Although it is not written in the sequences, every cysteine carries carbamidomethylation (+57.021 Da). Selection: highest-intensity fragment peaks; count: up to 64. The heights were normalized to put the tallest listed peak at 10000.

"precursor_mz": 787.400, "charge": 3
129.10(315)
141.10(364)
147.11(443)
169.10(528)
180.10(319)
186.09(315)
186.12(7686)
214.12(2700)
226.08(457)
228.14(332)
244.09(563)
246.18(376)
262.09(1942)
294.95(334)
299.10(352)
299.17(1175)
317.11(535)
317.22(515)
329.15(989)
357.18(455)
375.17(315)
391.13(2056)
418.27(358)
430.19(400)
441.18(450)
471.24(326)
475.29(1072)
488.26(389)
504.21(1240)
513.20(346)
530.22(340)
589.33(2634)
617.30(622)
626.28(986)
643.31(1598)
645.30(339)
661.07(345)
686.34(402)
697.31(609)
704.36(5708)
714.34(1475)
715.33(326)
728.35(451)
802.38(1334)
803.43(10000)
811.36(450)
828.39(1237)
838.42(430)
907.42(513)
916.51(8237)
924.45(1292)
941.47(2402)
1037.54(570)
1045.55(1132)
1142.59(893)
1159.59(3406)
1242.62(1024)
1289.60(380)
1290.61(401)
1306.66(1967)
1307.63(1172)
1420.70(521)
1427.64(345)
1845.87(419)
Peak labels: 147.11 = y(1) +K; 246.18 = y(2) +V; 317.22 = y(3) +A; 418.27 = y(4) +T; 475.29 = y(5) +G; 589.33 = y(6) +N; 704.36 = y(7) +D; 803.43 = y(8) +V; 916.51 = y(9) +I; 1045.55 = y(10) +E; 1159.59 = y(11) +N; 214.12 = b(2) +NV; 329.15 = b(3) +D; 530.22 = b(5) +SN; 643.31 = b(6) +L; 714.34 = b(7) +A; 828.39 = b(8) +N; 941.47 = b(9) +L; 129.10 = y(1)-H2O; 1289.60 = y(12)-NH3; 513.20 = b(5)-NH3; 626.28 = b(6)-NH3; 697.31 = b(7)-NH3; 811.36 = b(8)-NH3; 924.45 = b(9)-NH3; 1037.54 = b(10)-NH3; 1427.64 = b(13)-NH3; 186.12 = a(2); 186.09 = int. AN; 226.08 = int. NE-H2O; 228.14 = int. NL; 244.09 = int. NE; 262.09 = int. M(ox)N; 299.10 = int. DSN-H2O; 299.17 = int. NLA; 317.11 = int. DSN; 375.17 = int. IM(ox)N; 391.13 = int. M(ox)NE; 430.19 = int. DSNL; 488.26 = int. NLIM(ox); 504.21 = int. IM(ox)NE; 1290.61 = y(12)-NH3 iso1
Match: NVDSNLANLIM(ox)NEIVDNGTAVK [confident]
Molecular formula: C98H166N28O37S
Monoisotopic mass: 2359.1689 Da
Intensity explained: 83%
Cleavages seen: 18 of 21
Protein match: Spastin (SPAST, Q9UBP0)
Residues: 319-340
Precursor neutral mass: 2359.178 Da

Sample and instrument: Organism of origin: Homo sapiens. Digestion: trypsin. MS/MS fragmentation: HCD.